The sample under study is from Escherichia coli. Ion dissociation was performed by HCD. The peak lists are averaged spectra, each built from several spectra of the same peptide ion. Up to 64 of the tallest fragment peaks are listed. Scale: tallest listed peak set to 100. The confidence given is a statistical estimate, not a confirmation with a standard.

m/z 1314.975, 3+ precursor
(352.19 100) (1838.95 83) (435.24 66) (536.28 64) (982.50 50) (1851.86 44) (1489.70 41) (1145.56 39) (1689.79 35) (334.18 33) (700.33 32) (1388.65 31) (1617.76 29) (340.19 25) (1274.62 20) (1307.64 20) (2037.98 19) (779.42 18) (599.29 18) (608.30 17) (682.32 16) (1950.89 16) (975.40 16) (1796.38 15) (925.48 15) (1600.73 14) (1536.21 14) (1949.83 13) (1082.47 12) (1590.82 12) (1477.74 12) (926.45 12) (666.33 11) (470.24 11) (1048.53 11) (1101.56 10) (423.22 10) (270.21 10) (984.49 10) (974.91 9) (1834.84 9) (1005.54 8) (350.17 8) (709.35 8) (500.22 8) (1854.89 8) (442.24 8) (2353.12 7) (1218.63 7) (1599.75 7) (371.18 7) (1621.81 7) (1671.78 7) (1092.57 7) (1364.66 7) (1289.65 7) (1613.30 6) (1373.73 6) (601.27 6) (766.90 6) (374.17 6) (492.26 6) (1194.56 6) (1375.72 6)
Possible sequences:
1) VC[Carbamidomethyl]PIETPEGPNIGLIN[Deamidated]SLSVYAQTNEYGFLETPYR, probability 99%
Modifications: carbamidomethylation on C2 and deamidation on N16
Calculated mass: 3941.9033 Da
Matched intensity: 59%
Source protein: DNA-directed RNA polymerase subunit beta (rpoB, P0A8V2)
Protein positions: 558-592
Order not fixed by the main ion series: V1-I4, P7-N11, N16-L18, S19-V20, Y21-A22, F29-E31, P33-R35
Fragment annotation:
334.18  int VYA
340.19  int PIE
350.17  int SVY
371.18  int C[Carbamidomethyl]PI
435.24  y3
442.24  a4
470.24  b4
500.22  int C[Carbamidomethyl]PIE
536.28  y4
599.29  b5
608.30  int PEGPNI
682.32  b6-H2O
700.33  b6
925.48  y7
982.50  y8
1145.56  y9
1194.56  b11
1274.62  y10
1307.64  b12
1364.66  b13
1388.65  y11
1477.74  b14
1489.70  y12
1590.82  b15
1599.75  y13-H2O
1600.73  y13-NH3
1613.30  y29-H2O++
1617.76  y13
1671.78  y14-NH3
1834.84  y15-NH3
1851.86  y15
2037.98  y17
2353.12  y20